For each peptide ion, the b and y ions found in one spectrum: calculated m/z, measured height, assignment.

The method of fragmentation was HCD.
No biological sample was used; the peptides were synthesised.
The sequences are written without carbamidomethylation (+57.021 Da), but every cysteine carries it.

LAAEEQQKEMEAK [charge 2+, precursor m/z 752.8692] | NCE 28
147.113  30.8 "y1"
185.128  41.5 "b2"
218.150  62.2 "y2"
256.166  26.6 "b3"
385.208  18.1 "b4"
478.233  20.2 "y4"
560.769  15.0 "y9++"
607.276  26.5 "y5"
625.290  33.4 "y10++"
642.309  11.9 "b6"
660.809  100.0 "y11++"
696.327  80.1 "y12++"
735.371  26.9 "y6"
863.429  24.6 "y7"
991.488  25.7 "y8"
1027.505  25.3 "b9"
1120.530  34.7 "y9"
1158.546  12.2 "b10"
1249.573  23.0 "y10"
1287.589  41.3 "b11"
1320.610  17.4 "y11"
1358.626  21.7 "b12"

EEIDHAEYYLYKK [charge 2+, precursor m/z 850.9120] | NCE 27
147.113  36.0 "y1"
259.092  47.7 "b2"
275.208  70.5 "y2"
372.177  2.4 "b3"
438.271  54.3 "y3"
487.203  16.0 "b4"
551.355  27.7 "y4"
575.738  4.6 "b9++"
607.814  87.6 "y9++"
624.262  49.5 "b5"
632.280  4.3 "b10++"
665.327  57.3 "y10++"
695.299  33.6 "b6"
714.419  19.7 "y5"
721.869  100.0 "y11++"
777.859  20.7 "b12++"
786.391  29.1 "y12++"
824.342  36.2 "b7"
877.482  27.1 "y6"
987.405  29.4 "b8"
1006.524  43.8 "y7"
1077.562  77.1 "y8"
1150.469  58.9 "b9"
1214.620  46.1 "y9"
1263.553  81.2 "b10"
1329.647  34.3 "y10"
1426.616  50.7 "b11"
1442.731  4.3 "y11"
1554.711  10.8 "b12"

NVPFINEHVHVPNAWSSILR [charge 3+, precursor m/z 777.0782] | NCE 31
175.119  9.3 "y1"
214.119  15.4 "b2"
288.203  1.3 "y2"
311.171  1.7 "b3"
488.319  2.4 "y4"
522.285  21.3 "y9++"
571.819  2.5 "y10++"
575.351  11.0 "y5"
594.301  1.1 "b10++"
640.349  2.8 "y11++"
758.413  7.0 "y13++"
761.430  10.7 "y6"
822.934  4.0 "y14++"
832.468  10.5 "y7"
879.955  12.9 "y15++"
936.497  15.8 "y16++"
946.510  11.5 "y8"
1010.032  11.1 "y17++"
1043.563  100.0 "y9"
1050.537  6.0 "b9"
1058.558  57.2 "y18++"
1142.632  12.5 "y10"
1279.691  26.0 "y11"
1378.759  6.4 "y12"
1515.818  3.5 "y13"

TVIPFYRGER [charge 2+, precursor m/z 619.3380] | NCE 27
175.119  46.0 "y1"
201.123  90.0 "b2"
314.207  14.8 "b3"
361.183  3.7 "y3"
462.738  100.0 "y7++"
519.280  49.6 "y8++"
568.814  9.1 "y9++"
827.416  5.7 "y6"
924.469  83.5 "y7"
1037.553  11.9 "y8"
1063.557  36.8 "b9"

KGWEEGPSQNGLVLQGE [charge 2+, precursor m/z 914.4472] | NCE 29
148.060  27.9 "y1"
205.082  7.5 "y2"
333.140  53.0 "y3"
446.225  40.5 "y4"
501.246  16.4 "b4"
545.293  12.7 "y5"
557.252  8.3 "b10++"
585.762  100.0 "b11++"
630.288  17.5 "b5"
642.304  31.2 "b12++"
687.310  16.2 "b6"
691.839  29.5 "b13++"
748.381  8.3 "b14++"
840.921  22.7 "b16++"
871.394  11.2 "b8"
999.453  18.6 "b9"
1113.496  19.2 "b10"
1170.517  24.2 "b11"
1283.601  58.3 "b12"
1382.670  54.5 "b13"

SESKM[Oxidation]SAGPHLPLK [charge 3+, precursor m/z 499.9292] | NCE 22
147.113  37.5 "y1"
217.082  29.9 "b2"
260.197  4.5 "y2"
304.114  4.6 "b3"
352.726  8.9 "y6++"
357.250  7.3 "y3"
381.237  8.0 "y7++"
397.671  9.0 "b8++"
514.727  8.2 "b10++"
533.789  8.0 "y10++"
571.269  21.9 "b11++"
597.837  7.7 "y11++"
619.795  5.9 "b12++"
641.353  95.7 "y12++"
676.337  100.0 "b13++"
737.313  7.0 "b7"
761.467  14.7 "y7"

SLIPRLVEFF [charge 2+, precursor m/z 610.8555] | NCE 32
166.086  26.6 "y1"
201.123  40.8 "b2"
284.184  0.3 "b5++"
313.155  15.6 "y2"
314.207  4.8 "b3"
340.726  0.4 "b6++"
390.261  0.2 "b7++"
442.197  0.4 "y3"
454.255  1.0 "y7++"
510.797  0.5 "y8++"
567.361  3.2 "b5"
680.445  2.6 "b6"
779.514  8.3 "b7"
810.451  1.8 "y6"
907.504  100.0 "y7"
1020.588  16.2 "y8"
1055.625  13.9 "b9"

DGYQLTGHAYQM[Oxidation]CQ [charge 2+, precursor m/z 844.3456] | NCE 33
147.076  68.5 "y1"
173.056  6.9 "b2"
307.107  100.0 "y2"
336.119  21.5 "b3"
454.142  31.5 "y3"
464.178  20.9 "b4"
577.262  15.9 "b5"
582.201  4.8 "y4"
617.778  5.0 "b11++"
678.309  7.6 "b6"
691.296  7.6 "b12++"
872.390  19.7 "b8"
943.427  31.1 "b9"
1010.382  6.9 "y8"
1106.490  21.6 "b10"
1111.430  11.8 "y9"
1224.514  5.1 "y10"
1234.549  17.3 "b11"
1381.584  5.1 "b12"